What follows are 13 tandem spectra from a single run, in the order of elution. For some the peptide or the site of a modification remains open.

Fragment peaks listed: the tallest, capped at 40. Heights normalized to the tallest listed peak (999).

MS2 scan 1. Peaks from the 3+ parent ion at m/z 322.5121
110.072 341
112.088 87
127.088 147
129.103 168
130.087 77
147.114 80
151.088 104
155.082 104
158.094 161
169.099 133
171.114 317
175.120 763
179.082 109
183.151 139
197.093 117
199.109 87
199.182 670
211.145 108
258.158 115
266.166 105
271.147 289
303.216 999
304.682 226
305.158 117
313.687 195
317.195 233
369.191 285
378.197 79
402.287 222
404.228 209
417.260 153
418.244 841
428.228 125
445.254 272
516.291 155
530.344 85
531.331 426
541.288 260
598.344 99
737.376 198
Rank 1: no confident match

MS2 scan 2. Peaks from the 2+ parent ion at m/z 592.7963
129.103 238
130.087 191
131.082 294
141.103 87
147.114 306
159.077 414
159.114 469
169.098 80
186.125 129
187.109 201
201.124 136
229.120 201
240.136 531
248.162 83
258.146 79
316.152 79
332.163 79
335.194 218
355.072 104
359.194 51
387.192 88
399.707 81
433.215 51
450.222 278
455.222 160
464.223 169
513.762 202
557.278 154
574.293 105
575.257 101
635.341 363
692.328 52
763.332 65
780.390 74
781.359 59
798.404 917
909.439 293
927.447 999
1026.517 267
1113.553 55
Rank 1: ASVEYK[Carbamidomethyl]DSTK, probability 75%
Ion assignments: 927.447 -> y7; 798.404 -> y6; 240.136 -> b3-H2O; 159.114 -> SV-CO internal; 159.077 -> b2; 635.341 -> y5; 147.114 -> y1; 131.082 -> a2; 909.439 -> y7-H2O; 450.222 -> y4; 1026.517 -> y8; 129.103 -> y1-H2O; 335.194 -> y3; 513.762 -> y8^2; 187.109 -> SV internal; 229.120 -> VE internal; 130.087 -> y1-NH3; 464.223 -> y7^2; 455.222 -> y7-H2O^2; 557.278 -> y9^2; 201.124 -> VE-CO internal; 387.192 -> b4; 248.162 -> y2; 399.707 -> y6^2; 169.098 -> SV-H2O internal; 316.152 -> SVE internal; 258.146 -> b3; 780.390 -> y6-H2O; 1113.553 -> y9; 359.194 -> a4

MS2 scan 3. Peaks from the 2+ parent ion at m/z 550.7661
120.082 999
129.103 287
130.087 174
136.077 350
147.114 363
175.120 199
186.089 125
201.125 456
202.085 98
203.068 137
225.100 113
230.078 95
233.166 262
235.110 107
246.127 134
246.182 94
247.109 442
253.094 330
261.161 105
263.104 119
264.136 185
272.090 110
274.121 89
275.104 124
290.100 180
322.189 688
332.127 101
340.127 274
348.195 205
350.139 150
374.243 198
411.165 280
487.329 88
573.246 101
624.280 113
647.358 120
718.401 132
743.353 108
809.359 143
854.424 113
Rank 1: NDH[Oxidation]AC[Carbamidomethyl]LGAVK, probability 90%
Calculated mass: 1099.5080 Da
Residues whose order the peaks leave open: N1-D2, G7-A8
Ion assignments: 147.114 -> y1; 129.103 -> y1-H2O; 374.243 -> y4; 130.087 -> y1-NH3; 718.401 -> y7; 647.358 -> y6; 854.424 -> y8-NH3; 202.085 -> a2; 230.078 -> b2; 246.182 -> y2; 487.329 -> y5

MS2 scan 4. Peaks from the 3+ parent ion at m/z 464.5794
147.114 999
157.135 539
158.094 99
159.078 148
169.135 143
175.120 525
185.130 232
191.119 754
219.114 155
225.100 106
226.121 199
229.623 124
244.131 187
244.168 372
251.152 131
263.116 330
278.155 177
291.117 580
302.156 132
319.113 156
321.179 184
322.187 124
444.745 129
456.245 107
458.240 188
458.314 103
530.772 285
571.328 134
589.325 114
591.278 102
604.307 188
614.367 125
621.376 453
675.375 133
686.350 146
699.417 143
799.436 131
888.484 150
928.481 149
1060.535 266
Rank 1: LAFGDGK[Formyl]DKTSPK, probability 85%
Calculated mass: 1390.7092 Da
Residues whose order the peaks leave open: L1-A2, G4-D5, G6-K7, D8-S11
Ion assignments: 147.114 -> y1; 157.135 -> a2; 244.168 -> y2; 530.772 -> y10^2; 1060.535 -> y10; 185.130 -> b2; 604.307 -> y11^2; 888.484 -> y8; 675.375 -> y6; 444.745 -> y8^2

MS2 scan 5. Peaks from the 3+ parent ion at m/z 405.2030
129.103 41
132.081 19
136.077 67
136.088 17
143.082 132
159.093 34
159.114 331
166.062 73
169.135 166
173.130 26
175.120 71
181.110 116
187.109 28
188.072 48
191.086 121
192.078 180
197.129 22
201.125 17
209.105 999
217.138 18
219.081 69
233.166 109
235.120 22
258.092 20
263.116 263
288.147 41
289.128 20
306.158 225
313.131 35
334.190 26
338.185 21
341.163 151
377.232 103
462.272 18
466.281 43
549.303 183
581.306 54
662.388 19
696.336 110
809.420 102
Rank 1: SVSMLDDKYR, probability 98%
Calculated mass: 1212.5809 Da
Organism: Bombyx mori
Residues whose order the peaks leave open: S1-V2, S3-M4
Ion assignments: 159.114 -> a2; 696.336 -> y5; 809.420 -> y6; 175.120 -> y1; 136.077 -> Y immonium; 581.306 -> y4; 466.281 -> y3; 187.109 -> b2; 338.185 -> y2

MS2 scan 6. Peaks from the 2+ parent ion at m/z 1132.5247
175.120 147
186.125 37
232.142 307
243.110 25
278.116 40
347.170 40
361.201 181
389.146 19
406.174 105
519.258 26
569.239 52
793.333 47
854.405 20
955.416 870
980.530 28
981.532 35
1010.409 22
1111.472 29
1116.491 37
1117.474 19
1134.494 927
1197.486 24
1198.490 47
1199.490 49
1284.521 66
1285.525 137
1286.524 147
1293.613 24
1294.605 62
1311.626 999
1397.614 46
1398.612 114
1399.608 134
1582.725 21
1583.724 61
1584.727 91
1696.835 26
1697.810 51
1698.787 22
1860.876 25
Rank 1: YNQYLK[Carbamidomethyl]LSSTTDC[Carbamidomethyl]NTQDR, probability 40%
Ion assignments: 175.120 -> y1; 406.174 -> b3; 1284.521 -> y11; 569.239 -> b4; 793.333 -> y6; 1397.614 -> y12; 278.116 -> b2; 980.530 -> b7; 519.258 -> y4; 1197.486 -> y10; 1582.725 -> y13; 389.146 -> b3-NH3

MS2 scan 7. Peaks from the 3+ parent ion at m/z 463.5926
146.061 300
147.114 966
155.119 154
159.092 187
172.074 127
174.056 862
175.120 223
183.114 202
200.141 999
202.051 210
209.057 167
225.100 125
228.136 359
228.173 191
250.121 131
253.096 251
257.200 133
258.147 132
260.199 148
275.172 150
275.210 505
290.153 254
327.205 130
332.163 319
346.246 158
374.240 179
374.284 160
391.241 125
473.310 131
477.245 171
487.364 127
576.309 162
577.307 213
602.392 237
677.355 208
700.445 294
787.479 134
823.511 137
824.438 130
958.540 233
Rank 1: LW[Dioxidation]VGNGQDIVKK, probability 90%
Calculated mass: 1387.7460 Da
Residues whose order the peaks leave open: L1-W2, G4-N5, G6-Q7
Ion assignments: 147.114 -> y1; 275.210 -> y2; 332.163 -> b2; 602.392 -> y5; 958.540 -> y9; 159.092 -> W immonium; 374.284 -> y3; 787.479 -> y7; 257.200 -> y2-H2O; 487.364 -> y4

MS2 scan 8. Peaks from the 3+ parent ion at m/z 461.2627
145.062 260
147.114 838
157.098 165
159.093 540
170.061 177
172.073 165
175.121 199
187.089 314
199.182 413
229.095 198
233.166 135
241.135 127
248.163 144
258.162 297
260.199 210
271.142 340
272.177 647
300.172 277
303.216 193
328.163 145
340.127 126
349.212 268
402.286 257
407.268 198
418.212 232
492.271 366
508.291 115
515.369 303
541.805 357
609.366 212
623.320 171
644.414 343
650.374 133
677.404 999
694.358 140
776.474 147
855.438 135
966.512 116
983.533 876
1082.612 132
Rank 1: LWVGN[Ammonia-loss]GQEIVRK, probability 45% / LWVGNGQ[Ammonia-loss]EIVRK, probability 25%
Localization is not certain.
Ion assignments for the leading candidate: 983.533 -> y9; 147.114 -> y1; 272.177 -> a2; 159.093 -> W immonium; 492.271 -> y9^2; 541.805 -> y10^2; 644.414 -> y5; 515.369 -> y4; 300.172 -> b2; 402.286 -> y3; 303.216 -> y2; 157.098 -> VG internal; 1082.612 -> y10; 340.127 -> GN[Ammonia-loss]GQ internal; 966.512 -> y9-NH3

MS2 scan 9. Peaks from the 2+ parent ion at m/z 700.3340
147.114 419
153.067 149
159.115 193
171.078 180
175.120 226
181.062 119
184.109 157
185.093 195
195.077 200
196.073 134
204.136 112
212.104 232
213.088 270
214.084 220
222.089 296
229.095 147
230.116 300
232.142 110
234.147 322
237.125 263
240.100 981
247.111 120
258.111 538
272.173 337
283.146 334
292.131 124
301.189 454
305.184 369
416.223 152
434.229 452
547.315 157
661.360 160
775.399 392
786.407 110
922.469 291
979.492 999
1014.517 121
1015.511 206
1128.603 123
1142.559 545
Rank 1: [Acetyl]-NTYGFNNIEASK, probability 85%
Calculated mass: 1398.6416 Da
Residues whose order the peaks leave open: N1-T2
Ion assignments: 979.492 -> y9; 240.100 -> b2-H2O; 1142.559 -> y10; 258.111 -> b2; 434.229 -> y4; 147.114 -> y1; 775.399 -> y7; 305.184 -> y3; 234.147 -> y2; 230.116 -> a2; 922.469 -> y8; 661.360 -> y6; 547.315 -> y5; 229.095 -> NN internal

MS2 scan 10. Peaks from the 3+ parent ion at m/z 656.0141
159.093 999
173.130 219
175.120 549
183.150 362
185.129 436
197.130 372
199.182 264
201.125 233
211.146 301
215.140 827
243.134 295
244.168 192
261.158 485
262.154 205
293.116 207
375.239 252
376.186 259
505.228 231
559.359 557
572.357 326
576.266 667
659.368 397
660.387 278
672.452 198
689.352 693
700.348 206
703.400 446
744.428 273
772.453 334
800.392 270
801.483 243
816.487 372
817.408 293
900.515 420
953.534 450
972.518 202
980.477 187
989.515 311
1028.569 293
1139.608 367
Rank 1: [Acetyl]-SIYKPILEYQLAEDGGK, probability 45% / SIYK[Acetyl]PILEYQLAEDGGK, probability 40%
Localization is not certain.
Ion assignments for the leading candidate: 215.140 -> a2; 689.352 -> y7; 576.266 -> y6; 261.158 -> y3; 243.134 -> b2; 817.408 -> y8; 744.428 -> b6; 800.392 -> y8-NH3; 376.186 -> y4; 505.228 -> y5; 980.477 -> y9

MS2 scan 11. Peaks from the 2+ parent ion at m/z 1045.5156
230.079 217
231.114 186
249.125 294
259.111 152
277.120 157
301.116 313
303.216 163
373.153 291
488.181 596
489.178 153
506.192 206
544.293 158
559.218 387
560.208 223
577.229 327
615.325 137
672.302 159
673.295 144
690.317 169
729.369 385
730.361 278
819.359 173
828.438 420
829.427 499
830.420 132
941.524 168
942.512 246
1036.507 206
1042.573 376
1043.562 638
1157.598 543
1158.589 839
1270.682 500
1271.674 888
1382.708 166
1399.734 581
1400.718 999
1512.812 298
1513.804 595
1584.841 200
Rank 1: EFNDALELDTIVN[Ammonia-loss]ASGDRK, probability 70%
Ion assignments: 1400.718 -> y13; 1271.674 -> y12; 1158.589 -> y11; 1043.562 -> y10; 488.181 -> b4-H2O; 1513.804 -> y14; 829.427 -> y8; 559.218 -> b5-H2O; 577.229 -> b5; 301.116 -> NDA internal; 249.125 -> a2; 373.153 -> b3-H2O; 730.361 -> y7; 942.512 -> y9; 560.208 -> b5-NH3; 230.079 -> ND internal; 1036.507 -> parent-H2O^2; 506.192 -> b4; 1584.841 -> y15; 819.359 -> b7; 690.317 -> b6; 1382.708 -> y13-H2O; 303.216 -> y2; 672.302 -> b6-H2O; 544.293 -> y5-H2O; 277.120 -> b2; 259.111 -> b2-H2O; 673.295 -> b6-NH3; 615.325 -> y6-H2O

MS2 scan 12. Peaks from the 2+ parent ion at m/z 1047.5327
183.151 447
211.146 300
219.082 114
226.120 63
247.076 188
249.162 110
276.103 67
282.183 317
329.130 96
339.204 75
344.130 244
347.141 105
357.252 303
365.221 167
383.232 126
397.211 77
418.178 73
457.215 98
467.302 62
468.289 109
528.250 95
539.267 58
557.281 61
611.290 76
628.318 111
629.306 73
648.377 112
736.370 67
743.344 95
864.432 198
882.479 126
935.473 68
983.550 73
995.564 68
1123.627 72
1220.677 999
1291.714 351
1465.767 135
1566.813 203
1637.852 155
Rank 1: unidentified

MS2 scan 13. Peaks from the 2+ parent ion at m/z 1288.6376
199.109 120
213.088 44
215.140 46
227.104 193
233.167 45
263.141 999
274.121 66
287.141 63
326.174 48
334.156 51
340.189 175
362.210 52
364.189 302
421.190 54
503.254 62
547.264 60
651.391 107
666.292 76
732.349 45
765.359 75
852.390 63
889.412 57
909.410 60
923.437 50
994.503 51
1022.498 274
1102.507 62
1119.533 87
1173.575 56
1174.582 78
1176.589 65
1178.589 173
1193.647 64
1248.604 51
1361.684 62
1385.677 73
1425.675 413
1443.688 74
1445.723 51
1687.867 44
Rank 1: unassigned

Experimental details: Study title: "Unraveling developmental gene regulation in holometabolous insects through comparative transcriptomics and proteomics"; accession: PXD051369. Taxonomy: Bombyx mori. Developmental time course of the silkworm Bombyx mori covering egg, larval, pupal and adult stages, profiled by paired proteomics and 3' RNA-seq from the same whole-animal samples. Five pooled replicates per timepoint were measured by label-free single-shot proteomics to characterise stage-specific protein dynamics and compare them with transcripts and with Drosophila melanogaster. Recorded for this sample: material: whole animal; time: egg, freshly laid (white); stage: egg. Digestion: trypsin. Instrument = Orbitrap Exploris 480; fragmentation = HCD.